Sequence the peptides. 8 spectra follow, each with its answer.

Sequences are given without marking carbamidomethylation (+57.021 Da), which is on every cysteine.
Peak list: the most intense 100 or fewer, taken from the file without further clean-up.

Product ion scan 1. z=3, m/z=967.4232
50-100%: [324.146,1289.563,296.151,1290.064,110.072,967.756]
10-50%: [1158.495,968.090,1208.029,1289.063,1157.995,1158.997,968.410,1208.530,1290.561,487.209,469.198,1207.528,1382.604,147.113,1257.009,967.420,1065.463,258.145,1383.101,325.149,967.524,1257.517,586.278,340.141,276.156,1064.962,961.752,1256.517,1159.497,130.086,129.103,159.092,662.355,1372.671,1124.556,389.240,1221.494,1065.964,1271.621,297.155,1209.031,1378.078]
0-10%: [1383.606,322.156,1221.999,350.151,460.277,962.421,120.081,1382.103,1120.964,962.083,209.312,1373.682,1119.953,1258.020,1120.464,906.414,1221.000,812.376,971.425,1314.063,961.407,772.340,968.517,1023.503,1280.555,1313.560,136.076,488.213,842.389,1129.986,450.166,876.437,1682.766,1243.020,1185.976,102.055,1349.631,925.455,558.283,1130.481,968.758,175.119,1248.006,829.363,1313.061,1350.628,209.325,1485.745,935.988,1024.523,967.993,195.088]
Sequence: HWYVGEGMEEGEFSEAREDMAALEK
Posterior probability: 99%
Alternative assignments: none close
Explained peaks:
  147.113 y1
  276.156 y2
  389.240 y3
  460.277 y4
  662.355 y6
  906.414 y8
  1349.631 y12
  1682.766 y15
  1064.962 y19++
  1157.995 y21++
  1207.528 y22++
  1289.063 y23++
  1382.103 y24++
  324.146 b2
  487.209 b3
  586.278 b4
  322.156 b5++
  772.340 b6
  829.363 b7
  1119.953 b19++
  1221.000 b21++
  1256.517 b22++
  1313.061 b23++
  129.103 y1-H2O
  130.086 y1-NH3
  258.145 y2-H2O
  558.283 y10-H2O++
  1280.555 y23-NH3++
  469.198 b3-H2O
  1248.006 b22-NH3++
  296.151 a2
  961.407 parent-H2O+++
  961.752 parent-NH3+++
  967.420 parent+++
  350.151 WY internal
  102.055 imm(E)
  110.072 imm(H)
  120.081 imm(F)
  136.076 imm(Y)
  159.092 imm(W)
  297.155 a2 isotope
  325.149 b2 isotope
  488.213 b3 isotope
  962.083 parent-NH3+++ isotope
  962.421 parent-NH3+++ 2nd isotope
  967.756 parent+++ isotope
  968.090 parent+++ 2nd isotope
  1065.463 y19++ isotope
  1065.964 y19++ 2nd isotope
  1120.464 b19++ isotope
  1120.964 b19++ 2nd isotope
  1158.495 y21++ isotope
  1158.997 y21++ 2nd isotope
  1159.497 y21++ 3rd isotope
  1208.029 y22++ isotope
  1208.530 y22++ 2nd isotope
  1209.031 y22++ 3rd isotope
  1221.494 b21++ isotope
  1221.999 b21++ 2nd isotope
  1257.009 b22++ isotope
  1257.517 b22++ 2nd isotope
  1258.020 b22++ 3rd isotope
  1289.563 y23++ isotope
  1290.064 y23++ 2nd isotope
  1290.561 y23++ 3rd isotope
  1313.560 b23++ isotope
  1314.063 b23++ 2nd isotope
  1350.628 y12 isotope
  1382.604 y24++ isotope
  1383.101 y24++ 2nd isotope
  1383.606 y24++ 3rd isotope

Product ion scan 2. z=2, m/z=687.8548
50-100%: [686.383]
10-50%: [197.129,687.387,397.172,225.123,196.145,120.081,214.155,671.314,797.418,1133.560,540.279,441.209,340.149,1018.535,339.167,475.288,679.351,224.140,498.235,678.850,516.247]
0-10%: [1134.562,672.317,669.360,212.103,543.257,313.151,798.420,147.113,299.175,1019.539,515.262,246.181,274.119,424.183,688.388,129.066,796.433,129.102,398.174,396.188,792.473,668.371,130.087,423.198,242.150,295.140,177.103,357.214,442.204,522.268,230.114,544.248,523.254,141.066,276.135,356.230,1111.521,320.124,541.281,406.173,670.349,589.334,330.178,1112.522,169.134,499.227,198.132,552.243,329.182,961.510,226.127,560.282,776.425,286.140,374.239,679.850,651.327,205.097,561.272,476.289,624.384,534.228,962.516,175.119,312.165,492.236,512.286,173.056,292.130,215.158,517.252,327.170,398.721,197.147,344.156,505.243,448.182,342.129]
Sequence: QLDGFQPNTQVK
Posterior probability: 99%
Alternative assignments: none close
Explained peaks:
  147.113 y1
  246.181 y2
  374.239 y3
  475.288 y4
  589.334 y5
  961.510 y8
  1018.535 y9
  1133.560 y10
  242.150 b2
  561.272 b5
  129.102 y1-H2O
  130.087 y1-NH3
  356.230 y3-H2O
  357.214 y3-NH3
  668.371 y6-H2O
  669.360 y6-NH3
  796.433 y7-H2O
  797.418 y7-NH3
  398.721 y7-H2O++
  224.140 b2-H2O
  225.123 b2-NH3
  339.167 b3-H2O
  340.149 b3-NH3
  396.188 b4-H2O
  397.172 b4-NH3
  543.257 b5-H2O
  671.314 b6-H2O
  1111.521 b10-H2O
  214.155 a2
  329.182 a3
  678.850 parent-H2O++
  173.056 DG internal
  177.103 GF-CO internal
  205.097 GF internal
  212.103 PN internal
  230.114 TQ internal
  276.135 FQ internal
  286.140 LDG internal
  295.140 PNT-H2O internal
  313.151 PNT internal
  320.124 DGF internal
  344.156 NTQ internal
  441.209 QPNT internal
  448.182 DGFQ internal
  540.279 PNTQV internal
  120.081 imm(F)
  215.158 a2 isotope
  226.127 b2-NH3 isotope
  398.174 b4-NH3 isotope
  476.289 y4 isotope
  541.281 PNTQV internal isotope
  672.317 b6-H2O isotope
  679.351 parent-H2O++ isotope
  679.850 parent-H2O++ 2nd isotope
  798.420 y7-NH3 isotope
  962.516 y8 isotope
  1019.539 y9 isotope
  1112.522 b10-H2O isotope
  1134.562 y10 isotope

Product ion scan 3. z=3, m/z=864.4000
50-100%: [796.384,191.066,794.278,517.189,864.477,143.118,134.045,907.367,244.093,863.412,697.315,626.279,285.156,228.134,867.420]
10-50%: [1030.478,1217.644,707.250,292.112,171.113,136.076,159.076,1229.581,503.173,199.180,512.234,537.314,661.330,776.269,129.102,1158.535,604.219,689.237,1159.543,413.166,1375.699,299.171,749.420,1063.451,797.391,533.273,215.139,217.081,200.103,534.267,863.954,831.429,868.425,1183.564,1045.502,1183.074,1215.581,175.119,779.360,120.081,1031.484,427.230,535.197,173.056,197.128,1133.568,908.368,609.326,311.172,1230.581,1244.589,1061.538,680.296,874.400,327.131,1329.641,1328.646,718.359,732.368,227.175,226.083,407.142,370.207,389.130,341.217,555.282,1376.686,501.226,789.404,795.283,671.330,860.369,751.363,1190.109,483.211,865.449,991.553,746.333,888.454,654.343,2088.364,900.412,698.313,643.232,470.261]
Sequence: GINPDEAVAYGAAVQAGVLSGDQDTGD at M+1
Posterior probability: 85%
Alternative assignments: none close
Explained peaks:
  134.045 y1
  191.066 y2
  292.112 y3
  407.142 y4
  535.197 y5
  707.250 y7
  794.278 y8
  907.367 y9
  1063.451 y11
  171.113 b2
  285.156 b3
  626.279 b6
  697.315 b7
  796.384 b8
  867.420 b9
  1030.478 b10
  1158.535 b12
  1229.581 b13
  1328.646 b14
  173.056 y2-H2O
  389.130 y4-H2O
  517.189 y5-H2O
  689.237 y7-H2O
  776.269 y8-H2O
  680.296 b7-NH3
  779.360 b8-NH3
  143.118 a2
  159.076 TG internal
  200.103 QA internal
  217.081 DT internal
  228.134 IN internal
  244.093 DQ internal
  299.171 AVQ internal
  327.131 NPD internal
  341.217 AGVL internal
  370.207 AAVQ internal
  413.166 PDEA internal
  512.234 PDEAV internal
  136.076 imm(Y)
  698.313 b7 isotope
  795.283 y8 isotope
  797.391 b8 isotope
  868.425 b9 isotope
  908.368 y9 isotope
  1031.484 b10 isotope
  1159.543 b12 isotope
  1230.581 b13 isotope
  1329.641 b14 isotope

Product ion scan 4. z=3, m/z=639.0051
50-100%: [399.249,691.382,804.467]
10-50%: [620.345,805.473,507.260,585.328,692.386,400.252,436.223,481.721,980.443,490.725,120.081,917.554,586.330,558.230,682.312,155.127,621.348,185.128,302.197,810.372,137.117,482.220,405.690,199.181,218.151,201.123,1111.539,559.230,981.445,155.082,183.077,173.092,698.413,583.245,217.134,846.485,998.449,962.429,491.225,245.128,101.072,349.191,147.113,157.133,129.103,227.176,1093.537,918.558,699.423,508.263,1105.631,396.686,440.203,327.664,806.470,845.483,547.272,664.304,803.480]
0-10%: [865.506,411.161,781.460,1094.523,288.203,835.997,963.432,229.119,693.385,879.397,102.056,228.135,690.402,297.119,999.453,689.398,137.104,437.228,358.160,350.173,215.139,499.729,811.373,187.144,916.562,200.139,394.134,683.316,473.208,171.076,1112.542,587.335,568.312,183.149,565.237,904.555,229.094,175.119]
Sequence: TN[Deamidated]HTQVQSTLLALASMAK
Posterior probability: 90%
Alternative assignments: TNHTQ[Deamidated]VQSTLLALASMAK (10%)
Explained peaks (top candidate):
  147.113 y1
  218.151 y2
  349.191 y3
  436.223 y4
  507.260 y5
  620.345 y6
  691.382 y7
  804.467 y8
  917.554 y9
  1105.631 y11
  583.245 b5
  682.312 b6
  810.372 b7
  405.690 b7++
  998.449 b9
  499.729 b9++
  1111.539 b10
  129.103 y1-H2O
  200.139 y2-H2O
  201.123 y2-NH3
  245.128 y5-H2O++
  565.237 b5-H2O
  664.304 b6-H2O
  396.686 b7-H2O++
  879.397 b8-H2O
  440.203 b8-H2O++
  980.443 b9-H2O
  490.725 b9-H2O++
  1093.537 b10-H2O
  1094.523 b10-NH3
  547.272 b10-H2O++
  157.133 LA-CO internal
  185.128 LA internal
  187.144 TL-CO internal
  199.181 LL-CO internal
  215.139 TL internal
  227.176 LL internal
  228.135 QV internal
  101.072 imm(Q)
  437.228 y4 isotope
  491.225 b9-H2O++ isotope
  508.263 y5 isotope
  621.348 y6 isotope
  683.316 b6 isotope
  692.386 y7 isotope
  693.385 y7 2nd isotope
  805.473 y8 isotope
  806.470 y8 2nd isotope
  811.373 b7 isotope
  918.558 y9 isotope
  981.445 b9-H2O isotope
  999.453 b9 isotope
  1112.542 b10 isotope

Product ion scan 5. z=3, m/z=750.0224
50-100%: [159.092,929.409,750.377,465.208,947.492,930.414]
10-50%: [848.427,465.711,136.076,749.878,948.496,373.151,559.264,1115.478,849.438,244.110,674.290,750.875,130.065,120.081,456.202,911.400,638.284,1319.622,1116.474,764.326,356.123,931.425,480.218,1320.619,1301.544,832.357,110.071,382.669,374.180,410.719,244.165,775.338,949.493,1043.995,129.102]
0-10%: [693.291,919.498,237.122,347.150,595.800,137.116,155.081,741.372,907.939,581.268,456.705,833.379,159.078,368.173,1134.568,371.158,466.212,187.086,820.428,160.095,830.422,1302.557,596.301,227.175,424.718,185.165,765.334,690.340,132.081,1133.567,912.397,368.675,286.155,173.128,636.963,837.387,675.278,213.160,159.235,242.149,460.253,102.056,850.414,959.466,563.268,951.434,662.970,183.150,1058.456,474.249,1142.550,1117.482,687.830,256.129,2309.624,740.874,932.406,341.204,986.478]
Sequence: VDHQTGPIVWGEPGTN[Deamidated]GQHAF
Posterior probability: 99%
Alternative assignments: none close
Explained peaks:
  237.122 y2
  374.180 y3
  559.264 y5
  674.290 y6
  775.338 y7
  832.357 y8
  929.409 y9
  465.208 y9++
  1058.456 y10
  1115.478 y11
  1301.544 y12
  480.218 b4
  581.268 b5
  638.284 b6
  368.173 b7++
  848.427 b8
  424.718 b8++
  947.492 b9
  474.249 b9++
  1133.567 b10
  595.800 b11++
  1319.622 b12
  911.400 y9-H2O
  456.202 y9-H2O++
  563.268 b5-H2O
  830.422 b8-H2O
  820.428 a8
  919.498 a9
  155.081 GP internal
  185.165 IV-CO internal
  213.160 IV internal
  256.129 TGP internal
  286.155 VW internal
  371.158 PGTN[Deamidated] internal
  373.151 WGE internal
  102.056 imm(E)
  110.071 imm(H)
  120.081 imm(F)
  159.092 imm(W)
  160.095 imm(W) isotope
  368.675 b7++ isotope
  456.705 y9-H2O++ isotope
  465.711 y9++ isotope
  466.212 y9++ 2nd isotope
  596.301 b11++ isotope
  849.438 b8 isotope
  912.397 y9-H2O isotope
  930.414 y9 isotope
  931.425 y9 2nd isotope
  948.496 b9 isotope
  949.493 b9 2nd isotope
  1116.474 y11 isotope
  1117.482 y11 2nd isotope
  1134.568 b10 isotope
  1302.557 y12 isotope
  1320.619 b12 isotope

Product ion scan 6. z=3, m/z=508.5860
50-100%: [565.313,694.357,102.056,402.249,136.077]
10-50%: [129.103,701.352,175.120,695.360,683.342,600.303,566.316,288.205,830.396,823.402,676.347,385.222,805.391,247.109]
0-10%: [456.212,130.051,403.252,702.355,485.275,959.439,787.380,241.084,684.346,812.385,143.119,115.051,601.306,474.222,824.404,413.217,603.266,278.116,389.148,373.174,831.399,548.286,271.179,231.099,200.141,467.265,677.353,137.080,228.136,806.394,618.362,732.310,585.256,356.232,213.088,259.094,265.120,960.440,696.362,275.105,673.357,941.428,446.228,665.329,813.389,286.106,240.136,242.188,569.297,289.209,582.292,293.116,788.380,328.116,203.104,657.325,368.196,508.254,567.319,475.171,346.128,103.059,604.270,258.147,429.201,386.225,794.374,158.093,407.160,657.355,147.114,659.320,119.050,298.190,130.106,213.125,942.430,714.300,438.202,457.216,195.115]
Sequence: GGIKEDTEEYNLR
Posterior probability: 99%
Alternative assignments: none close
Explained peaks:
  175.120 y1
  288.205 y2
  402.249 y3
  565.313 y4
  694.357 y5
  823.402 y6
  115.051 b2
  228.136 b3
  356.232 b4
  485.275 b5
  600.303 b6
  701.352 b7
  830.396 b8
  959.439 b9
  158.093 y1-NH3
  271.179 y2-NH3
  385.222 y3-NH3
  548.286 y4-NH3
  676.347 y5-H2O
  805.391 y6-H2O
  467.265 b5-H2O
  582.292 b6-H2O
  683.342 b7-H2O
  812.385 b8-H2O
  941.428 b9-H2O
  200.141 a3
  673.357 a7
  203.104 TE-CO internal
  213.088 TE-H2O internal
  231.099 TE internal
  240.136 KE-H2O internal
  241.084 EE-H2O internal
  242.188 IK internal
  258.147 KE internal
  259.094 EE internal
  265.120 EY-CO internal
  275.105 EY-H2O internal
  278.116 YN internal
  293.116 EY internal
  328.116 EDT-H2O internal
  346.128 EDT internal
  373.174 KED internal
  389.148 EYN-H2O internal
  407.160 EYN internal
  474.222 KEDT internal
  475.171 EDTE internal
  102.056 imm(E)
  136.077 imm(Y)
  103.059 imm(E) isotope
  137.080 imm(Y) isotope
  289.209 y2 isotope
  386.225 y3-NH3 isotope
  403.252 y3 isotope
  566.316 y4 isotope
  567.319 y4 2nd isotope
  601.306 b6 isotope
  677.353 y5-H2O isotope
  684.346 b7-H2O isotope
  695.360 y5 isotope
  696.362 y5 2nd isotope
  702.355 b7 isotope
  806.394 y6-H2O isotope
  813.389 b8-H2O isotope
  824.404 y6 isotope
  831.399 b8 isotope
  942.430 b9-H2O isotope
  960.440 b9 isotope

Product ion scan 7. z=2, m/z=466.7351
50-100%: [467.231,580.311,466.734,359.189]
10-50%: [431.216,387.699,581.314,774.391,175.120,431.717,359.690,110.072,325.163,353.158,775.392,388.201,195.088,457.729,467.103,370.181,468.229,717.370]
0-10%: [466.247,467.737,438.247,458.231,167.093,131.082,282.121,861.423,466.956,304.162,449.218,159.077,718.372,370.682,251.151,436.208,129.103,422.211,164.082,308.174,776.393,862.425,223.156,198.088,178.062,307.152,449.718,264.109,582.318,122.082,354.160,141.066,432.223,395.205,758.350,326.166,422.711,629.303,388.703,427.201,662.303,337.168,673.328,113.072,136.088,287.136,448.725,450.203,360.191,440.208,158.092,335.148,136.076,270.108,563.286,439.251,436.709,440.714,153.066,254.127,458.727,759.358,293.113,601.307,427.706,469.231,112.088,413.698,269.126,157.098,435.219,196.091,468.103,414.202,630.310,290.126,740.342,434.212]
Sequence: ASGHLYER
Posterior probability: 99%
Alternative assignments: none close
Explained peaks:
  175.120 y1
  304.162 y2
  580.311 y4
  717.370 y5
  359.189 y5++
  774.391 y6
  387.699 y6++
  861.423 y7
  431.216 y7++
  159.077 b2
  353.158 b4
  629.303 b6
  758.350 b7
  158.092 y1-NH3
  287.136 y2-NH3
  449.218 y3-H2O
  450.203 y3-NH3
  563.286 y4-NH3
  422.211 y7-H2O++
  141.066 b2-H2O
  198.088 b3-H2O
  335.148 b4-H2O
  740.342 b7-H2O
  131.082 a2
  325.163 a4
  601.307 a6
  457.729 parent-H2O++
  466.734 parent++
  167.093 GH-CO internal
  195.088 GH internal
  223.156 HL-CO internal
  251.151 HL internal
  264.109 SGH-H2O internal
  282.121 SGH internal
  293.113 YE internal
  308.174 GHL internal
  395.205 SGHL internal
  110.072 imm(H)
  112.088 imm(R-NH3)
  136.076 imm(Y)
  196.091 GH internal isotope
  326.166 a4 isotope
  354.160 b4 isotope
  359.690 y5++ isotope
  360.191 y5++ 2nd isotope
  388.201 y6++ isotope
  388.703 y6++ 2nd isotope
  422.711 y7-H2O++ isotope
  431.717 y7++ isotope
  432.223 y7++ 2nd isotope
  458.231 parent-H2O++ isotope
  581.314 y4 isotope
  582.318 y4 2nd isotope
  630.310 b6 isotope
  718.372 y5 isotope
  759.358 b7 isotope
  775.392 y6 isotope
  776.393 y6 2nd isotope
  862.425 y7 isotope

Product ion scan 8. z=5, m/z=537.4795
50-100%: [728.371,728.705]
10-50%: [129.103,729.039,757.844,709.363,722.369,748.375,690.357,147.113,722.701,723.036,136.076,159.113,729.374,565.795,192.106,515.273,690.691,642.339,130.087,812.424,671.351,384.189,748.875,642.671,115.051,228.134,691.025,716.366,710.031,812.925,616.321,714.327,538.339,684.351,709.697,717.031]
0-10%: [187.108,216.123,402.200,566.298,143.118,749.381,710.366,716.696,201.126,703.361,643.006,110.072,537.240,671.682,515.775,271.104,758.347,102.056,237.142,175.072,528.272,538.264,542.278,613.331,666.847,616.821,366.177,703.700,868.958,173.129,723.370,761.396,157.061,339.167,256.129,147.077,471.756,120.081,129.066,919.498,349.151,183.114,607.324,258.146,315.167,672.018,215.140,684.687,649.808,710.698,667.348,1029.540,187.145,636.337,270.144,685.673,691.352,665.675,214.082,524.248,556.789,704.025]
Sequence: GGLSSVGGGSSTIKYTTTSSSSRKSYK
Posterior probability: 99%
Alternative assignments: none close
Explained peaks:
  147.113 y1
  471.756 y8++
  1029.540 y9
  515.273 y9++
  565.795 y10++
  616.321 y11++
  666.847 y12++
  748.375 y13++
  812.424 y14++
  868.958 y15++
  919.498 y16++
  613.331 y16+++
  642.339 y17+++
  671.351 y18+++
  690.357 y19+++
  709.363 y20+++
  728.371 y21+++
  761.396 y22+++
  115.051 b2
  228.134 b3
  315.167 b4
  402.200 b5
  129.103 y1-H2O
  130.087 y1-NH3
  147.077 y2-NH3++
  556.789 y10-H2O++
  384.189 b5-H2O
  157.061 SS-H2O internal
  159.113 SV-CO internal
  173.129 LS-CO internal
  175.072 SS internal
  183.114 LS-H2O internal
  187.108 SV internal
  187.145 TI-CO internal
  201.126 LS internal
  215.140 TI internal
  258.146 GLS internal
  136.076 imm(Y)
  515.775 y9++ isotope
  566.298 y10++ isotope
  616.821 y11++ isotope
  642.671 y17+++ isotope
  643.006 y17+++ 2nd isotope
  667.348 y12++ isotope
  671.682 y18+++ isotope
  672.018 y18+++ 2nd isotope
  690.691 y19+++ isotope
  691.025 y19+++ 2nd isotope
  709.697 y20+++ isotope
  710.031 y20+++ 2nd isotope
  710.366 y20+++ 3rd isotope
  728.705 y21+++ isotope
  729.039 y21+++ 2nd isotope
  729.374 y21+++ 3rd isotope
  748.875 y13++ isotope
  749.381 y13++ 2nd isotope
  812.925 y14++ isotope

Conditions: Organism(s): Homo sapiens. Fragmentation used: HCD.